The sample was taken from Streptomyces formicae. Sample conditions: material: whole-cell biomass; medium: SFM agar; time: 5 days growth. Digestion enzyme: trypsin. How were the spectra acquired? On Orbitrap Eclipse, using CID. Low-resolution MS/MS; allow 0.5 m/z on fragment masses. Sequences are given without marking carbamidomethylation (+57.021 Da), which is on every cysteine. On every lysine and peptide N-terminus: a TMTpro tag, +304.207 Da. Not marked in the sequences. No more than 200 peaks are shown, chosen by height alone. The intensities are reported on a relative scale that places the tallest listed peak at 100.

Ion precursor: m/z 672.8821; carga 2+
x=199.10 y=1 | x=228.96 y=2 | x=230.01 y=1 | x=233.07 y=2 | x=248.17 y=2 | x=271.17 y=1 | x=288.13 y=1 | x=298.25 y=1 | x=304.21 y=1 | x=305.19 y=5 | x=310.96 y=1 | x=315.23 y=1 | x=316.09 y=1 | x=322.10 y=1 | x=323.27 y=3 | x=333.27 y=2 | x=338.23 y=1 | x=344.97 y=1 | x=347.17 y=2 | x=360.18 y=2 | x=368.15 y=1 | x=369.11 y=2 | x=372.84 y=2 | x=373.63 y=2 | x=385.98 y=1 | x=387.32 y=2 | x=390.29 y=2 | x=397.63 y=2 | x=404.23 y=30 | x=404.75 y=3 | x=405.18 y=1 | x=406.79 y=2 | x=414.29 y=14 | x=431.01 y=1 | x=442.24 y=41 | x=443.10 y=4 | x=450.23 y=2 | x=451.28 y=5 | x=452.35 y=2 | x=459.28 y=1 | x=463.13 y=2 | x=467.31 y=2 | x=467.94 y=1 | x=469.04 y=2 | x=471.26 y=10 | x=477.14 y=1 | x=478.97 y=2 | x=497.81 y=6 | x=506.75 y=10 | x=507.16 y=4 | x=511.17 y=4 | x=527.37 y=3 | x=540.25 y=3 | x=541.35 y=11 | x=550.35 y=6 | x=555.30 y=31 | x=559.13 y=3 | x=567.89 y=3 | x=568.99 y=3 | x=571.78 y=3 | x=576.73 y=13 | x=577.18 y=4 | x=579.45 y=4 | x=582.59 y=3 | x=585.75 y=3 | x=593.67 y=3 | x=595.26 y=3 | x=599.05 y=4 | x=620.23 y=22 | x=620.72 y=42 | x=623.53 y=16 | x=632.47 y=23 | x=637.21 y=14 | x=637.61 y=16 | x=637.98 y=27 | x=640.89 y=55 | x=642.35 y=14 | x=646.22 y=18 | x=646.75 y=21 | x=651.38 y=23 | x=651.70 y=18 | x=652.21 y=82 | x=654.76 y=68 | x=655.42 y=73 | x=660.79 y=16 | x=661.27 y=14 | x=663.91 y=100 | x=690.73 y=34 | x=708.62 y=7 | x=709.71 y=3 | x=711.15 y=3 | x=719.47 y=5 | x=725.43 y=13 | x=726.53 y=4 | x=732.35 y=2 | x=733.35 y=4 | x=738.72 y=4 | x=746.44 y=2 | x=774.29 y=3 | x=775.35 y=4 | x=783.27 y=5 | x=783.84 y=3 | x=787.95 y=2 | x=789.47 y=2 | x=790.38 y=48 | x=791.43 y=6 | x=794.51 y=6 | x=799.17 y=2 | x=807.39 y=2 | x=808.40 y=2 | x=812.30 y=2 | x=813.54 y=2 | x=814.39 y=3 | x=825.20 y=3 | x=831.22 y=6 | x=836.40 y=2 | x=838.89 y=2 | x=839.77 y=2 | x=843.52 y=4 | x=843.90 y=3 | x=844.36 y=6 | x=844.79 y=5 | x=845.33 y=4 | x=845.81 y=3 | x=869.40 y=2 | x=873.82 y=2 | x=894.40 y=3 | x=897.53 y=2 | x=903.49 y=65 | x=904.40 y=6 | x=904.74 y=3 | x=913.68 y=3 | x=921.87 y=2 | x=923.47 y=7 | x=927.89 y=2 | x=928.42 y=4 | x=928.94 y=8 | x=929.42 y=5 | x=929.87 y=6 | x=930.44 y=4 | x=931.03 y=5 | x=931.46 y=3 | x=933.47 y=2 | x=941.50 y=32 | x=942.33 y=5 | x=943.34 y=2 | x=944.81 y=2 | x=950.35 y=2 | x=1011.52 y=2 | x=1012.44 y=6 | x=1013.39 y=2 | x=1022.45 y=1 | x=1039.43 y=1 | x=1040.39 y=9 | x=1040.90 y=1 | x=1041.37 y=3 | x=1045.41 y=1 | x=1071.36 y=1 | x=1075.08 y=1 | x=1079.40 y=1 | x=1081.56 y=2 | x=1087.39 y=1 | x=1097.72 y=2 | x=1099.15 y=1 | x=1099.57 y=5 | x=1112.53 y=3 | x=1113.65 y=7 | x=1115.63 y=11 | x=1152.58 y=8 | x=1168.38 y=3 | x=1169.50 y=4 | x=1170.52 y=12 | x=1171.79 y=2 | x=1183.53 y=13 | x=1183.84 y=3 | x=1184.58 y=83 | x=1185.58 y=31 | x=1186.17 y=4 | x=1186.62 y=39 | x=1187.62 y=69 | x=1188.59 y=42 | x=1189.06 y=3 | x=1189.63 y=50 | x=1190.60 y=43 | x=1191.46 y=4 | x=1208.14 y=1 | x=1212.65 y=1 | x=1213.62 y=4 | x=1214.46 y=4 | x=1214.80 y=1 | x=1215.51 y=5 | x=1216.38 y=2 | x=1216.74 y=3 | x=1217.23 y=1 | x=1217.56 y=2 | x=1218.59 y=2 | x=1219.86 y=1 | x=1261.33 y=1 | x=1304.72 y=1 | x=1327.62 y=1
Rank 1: HLGLSEASAR
Chance of being right: 99%
Theoretical neutral mass: 1343.7482 Da
Matched intensity: 26%
Backbone bonds with an ion: 8 of 9
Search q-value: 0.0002
From protein: Aldo-keto reductase (KY5_1377, A0A291Q4G3)
Stretches of unproven order: S5-E6
Peak labels: 333.27 y3, 404.23 y4, 620.23 y6, 733.35 y7, 790.38 y8, 903.49 y9, 442.24 b1, 555.30 b2, 725.43 b4, 941.50 b6, 471.26 b6++, 506.75 b7++, 1099.57 b8, 1170.52 b9, 794.51 b5-H2O, 923.47 b6-H2O, 1152.58 b9-H2O, 414.29 a1, 527.37 a2, 663.91 precursor-H2O++, 443.10 b1 isotope, 726.53 b4 isotope, 791.43 y8 isotope, 904.40 y9 isotope, 942.33 b6 isotope